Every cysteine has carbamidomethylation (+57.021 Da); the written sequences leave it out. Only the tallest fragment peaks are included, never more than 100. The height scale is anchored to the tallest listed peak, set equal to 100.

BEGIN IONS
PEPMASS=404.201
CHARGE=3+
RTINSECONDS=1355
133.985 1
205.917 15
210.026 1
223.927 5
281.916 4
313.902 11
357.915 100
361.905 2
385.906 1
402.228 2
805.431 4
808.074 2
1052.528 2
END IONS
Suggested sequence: SATQNYGTGRR
Confidence: low, 60%
Also possible: another sequence or form (low, 40%)
Precursor neutral mass: 1209.581 Da
Ions assigned:
y9: 1052.528

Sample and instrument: Sample origin: Pseudomonas fluorescens. Sample conditions: material: cells; medium: BHI broth; time: 24 h growth; extract: whole-cell lysate, tryptic digest. Protease: trypsin. The spectra were recorded on TripleTOF 6600.